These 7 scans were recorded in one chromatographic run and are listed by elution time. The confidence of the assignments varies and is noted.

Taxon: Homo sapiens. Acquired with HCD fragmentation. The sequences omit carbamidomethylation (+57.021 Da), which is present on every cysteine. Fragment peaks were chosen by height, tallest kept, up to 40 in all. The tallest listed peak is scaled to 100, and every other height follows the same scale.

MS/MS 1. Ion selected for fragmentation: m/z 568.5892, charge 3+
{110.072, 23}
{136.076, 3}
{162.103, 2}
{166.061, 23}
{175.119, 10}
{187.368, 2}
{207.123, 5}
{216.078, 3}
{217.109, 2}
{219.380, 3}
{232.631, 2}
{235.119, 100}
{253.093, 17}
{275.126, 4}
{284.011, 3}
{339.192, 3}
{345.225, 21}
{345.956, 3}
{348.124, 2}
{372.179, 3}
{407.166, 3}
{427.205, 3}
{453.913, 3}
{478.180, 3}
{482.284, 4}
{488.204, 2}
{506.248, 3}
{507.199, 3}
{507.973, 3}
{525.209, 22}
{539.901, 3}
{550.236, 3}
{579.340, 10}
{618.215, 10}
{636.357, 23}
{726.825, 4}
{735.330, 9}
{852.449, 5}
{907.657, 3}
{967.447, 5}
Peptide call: PHHDSYDSEGPHGLR - 99%
Marked peaks: 110.072 is imm(H); 136.076 is imm(Y); 175.119 is y1; 207.123 is a2; 217.109 is b2-H2O; 235.119 is b2; 253.093 is HD internal; 275.126 is HH internal; 345.225 is y3; 372.179 is b3; 482.284 is y4; 579.340 is y5; 636.357 is y6; 735.330 is y13^2

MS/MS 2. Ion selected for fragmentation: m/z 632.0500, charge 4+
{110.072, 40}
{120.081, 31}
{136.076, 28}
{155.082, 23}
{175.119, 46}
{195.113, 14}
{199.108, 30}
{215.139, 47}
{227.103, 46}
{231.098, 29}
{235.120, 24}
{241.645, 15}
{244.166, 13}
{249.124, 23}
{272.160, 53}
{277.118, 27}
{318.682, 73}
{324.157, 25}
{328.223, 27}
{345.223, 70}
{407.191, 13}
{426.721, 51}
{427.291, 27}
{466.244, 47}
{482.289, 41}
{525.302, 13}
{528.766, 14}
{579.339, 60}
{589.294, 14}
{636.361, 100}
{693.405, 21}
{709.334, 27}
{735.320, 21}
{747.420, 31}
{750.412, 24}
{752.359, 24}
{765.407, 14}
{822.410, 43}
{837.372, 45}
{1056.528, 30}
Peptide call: PPEWAQLPHHDSYDSEGPHGLR - 90%
Marked peaks: 110.072 is imm(H); 136.076 is imm(Y); 155.082 is GP internal; 175.119 is y1; 195.113 is b2; 199.108 is PE-CO internal; 227.103 is PE internal; 235.120 is PH internal; 241.645 is y4^2; 318.682 is y6^2; 324.157 is b3; 345.223 is y3; 426.721 is y8^2; 482.289 is y4; 528.766 is b9^2; 579.339 is y5; 636.361 is y6; 709.334 is b6; 735.320 is y13^2; 765.407 is y7; 822.410 is b7; 837.372 is b14^2; 1056.528 is b9

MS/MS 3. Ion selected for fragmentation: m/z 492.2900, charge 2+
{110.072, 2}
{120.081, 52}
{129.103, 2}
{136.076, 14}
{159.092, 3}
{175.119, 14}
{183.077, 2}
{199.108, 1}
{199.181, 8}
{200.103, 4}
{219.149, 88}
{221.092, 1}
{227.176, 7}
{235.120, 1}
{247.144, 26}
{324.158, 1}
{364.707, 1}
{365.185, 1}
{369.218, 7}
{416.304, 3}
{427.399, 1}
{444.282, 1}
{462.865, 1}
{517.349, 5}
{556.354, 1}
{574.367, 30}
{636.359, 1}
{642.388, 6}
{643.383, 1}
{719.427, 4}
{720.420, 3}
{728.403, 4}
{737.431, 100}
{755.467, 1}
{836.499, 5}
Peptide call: FVYGTLKR - 90%
Marked peaks: 120.081 is imm(F); 136.076 is imm(Y); 175.119 is y1; 219.149 is a2; 221.092 is YG internal; 247.144 is b2; 369.218 is y6^2; 517.349 is y4; 556.354 is y5-H2O; 574.367 is y5; 719.427 is y6-H2O; 737.431 is y6; 836.499 is y7

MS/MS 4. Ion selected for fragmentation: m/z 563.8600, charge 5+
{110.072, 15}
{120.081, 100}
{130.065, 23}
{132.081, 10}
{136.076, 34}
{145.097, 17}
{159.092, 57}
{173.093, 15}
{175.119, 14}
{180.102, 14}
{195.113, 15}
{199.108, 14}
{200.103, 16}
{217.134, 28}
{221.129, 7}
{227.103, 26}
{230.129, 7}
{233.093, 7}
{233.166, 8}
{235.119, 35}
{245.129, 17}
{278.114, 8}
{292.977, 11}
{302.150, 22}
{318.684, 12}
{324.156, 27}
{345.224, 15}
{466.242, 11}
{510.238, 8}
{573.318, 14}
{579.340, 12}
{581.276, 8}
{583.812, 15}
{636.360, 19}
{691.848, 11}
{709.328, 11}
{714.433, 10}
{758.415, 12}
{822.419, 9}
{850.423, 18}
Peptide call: [Acetyl]-TFPPEWAQLPHHDSYDSEGPHGLR - 60%
Marked peaks: 110.072 is imm(H); 120.081 is imm(F); 136.076 is imm(Y); 159.092 is imm(W); 175.119 is y1; 318.684 is y6^2; 324.156 is PPE internal; 345.224 is y3; 510.238 is PPEW internal; 579.340 is y5; 581.276 is PPEWA internal; 636.360 is y6; 709.328 is PPEWAQ internal

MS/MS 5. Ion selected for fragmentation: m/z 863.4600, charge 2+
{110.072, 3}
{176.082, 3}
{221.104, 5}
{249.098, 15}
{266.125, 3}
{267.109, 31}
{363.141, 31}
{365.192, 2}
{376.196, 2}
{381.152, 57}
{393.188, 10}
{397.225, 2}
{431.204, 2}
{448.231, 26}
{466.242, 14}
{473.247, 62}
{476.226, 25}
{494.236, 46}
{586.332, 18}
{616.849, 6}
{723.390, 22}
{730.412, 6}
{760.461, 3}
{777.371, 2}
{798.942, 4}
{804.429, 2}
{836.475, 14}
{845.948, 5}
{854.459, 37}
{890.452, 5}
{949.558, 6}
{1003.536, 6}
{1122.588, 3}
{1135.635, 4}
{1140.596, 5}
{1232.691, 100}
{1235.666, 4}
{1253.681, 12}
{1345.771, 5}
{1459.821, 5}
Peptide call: EHNIPWLLHLPGSGR - 99%
Marked peaks: 110.072 is imm(H); 249.098 is b2-H2O; 267.109 is b2; 363.141 is b3-H2O; 365.192 is HNI internal; 376.196 is y4; 381.152 is b3; 397.225 is IPW internal; 466.242 is a4; 473.247 is y5; 476.226 is b4-H2O; 494.236 is b4; 586.332 is y6; 616.849 is y11^2; 723.390 is y7; 730.412 is y13^2; 777.371 is b6; 798.942 is y14^2; 836.475 is y8; 854.459 is precursor-H2O^2; 890.452 is b7; 949.558 is y9; 1003.536 is b8; 1122.588 is b9-H2O; 1135.635 is y10; 1140.596 is b9; 1232.691 is y11; 1235.666 is b10-H2O; 1253.681 is b10; 1345.771 is y12; 1459.821 is y13

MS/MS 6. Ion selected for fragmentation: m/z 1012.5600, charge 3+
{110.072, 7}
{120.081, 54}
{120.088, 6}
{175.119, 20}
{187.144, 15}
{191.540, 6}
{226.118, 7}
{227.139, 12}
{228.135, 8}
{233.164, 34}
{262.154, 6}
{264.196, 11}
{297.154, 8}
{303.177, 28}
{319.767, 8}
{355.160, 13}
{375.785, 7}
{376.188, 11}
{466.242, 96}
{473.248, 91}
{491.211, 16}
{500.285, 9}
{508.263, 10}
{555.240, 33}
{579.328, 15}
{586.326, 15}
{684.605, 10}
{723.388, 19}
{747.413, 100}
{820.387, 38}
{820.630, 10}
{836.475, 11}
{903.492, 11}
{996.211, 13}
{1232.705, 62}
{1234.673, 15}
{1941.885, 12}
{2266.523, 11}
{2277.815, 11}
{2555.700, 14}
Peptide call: RTLEPYPLVIAGEHNIPWLLHLPGSGR - 90%
Marked peaks: 110.072 is imm(H); 175.119 is y1; 376.188 is y4; 473.248 is y5; 500.285 is b4; 579.328 is b5-H2O; 586.326 is y6; 723.388 is y7; 836.475 is y8; 1232.705 is y11

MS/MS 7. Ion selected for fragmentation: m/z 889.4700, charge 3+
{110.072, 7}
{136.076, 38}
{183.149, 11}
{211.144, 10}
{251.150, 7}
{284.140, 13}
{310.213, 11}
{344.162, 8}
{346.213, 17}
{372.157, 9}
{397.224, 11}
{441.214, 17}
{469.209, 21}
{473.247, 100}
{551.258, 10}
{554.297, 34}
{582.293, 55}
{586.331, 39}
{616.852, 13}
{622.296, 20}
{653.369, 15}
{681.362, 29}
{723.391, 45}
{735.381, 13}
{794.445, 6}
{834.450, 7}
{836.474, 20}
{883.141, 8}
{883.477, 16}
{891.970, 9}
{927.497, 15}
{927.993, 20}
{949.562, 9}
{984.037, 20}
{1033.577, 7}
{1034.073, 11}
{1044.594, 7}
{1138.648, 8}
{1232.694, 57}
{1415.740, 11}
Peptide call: EPYPLVIAGEHNIPWLLHLPGSGR selected as M+1 - 90%
Marked peaks: 110.072 is imm(H); 136.076 is imm(Y); 183.149 is PL-CO internal; 211.144 is PL internal; 251.150 is LH internal; 284.140 is PW internal; 310.213 is PLV internal; 372.157 is b3-H2O; 397.224 is IPW internal; 469.209 is b4-H2O; 473.247 is y5; 582.293 is b5-H2O; 586.331 is y6; 616.852 is y11^2; 681.362 is b6-H2O; 723.391 is y7; 794.445 is b7-H2O; 836.474 is y8; 883.141 is precursor-H2O^3; 883.477 is precursor-H2O^3 isotope; 891.970 is y16^2; 927.497 is y17^2; 927.993 is y17^2 isotope; 949.562 is y9; 984.037 is y18^2; 1033.577 is y19^2; 1034.073 is y19^2 isotope; 1138.648 is y21^2; 1232.694 is y11; 1415.740 is b13-H2O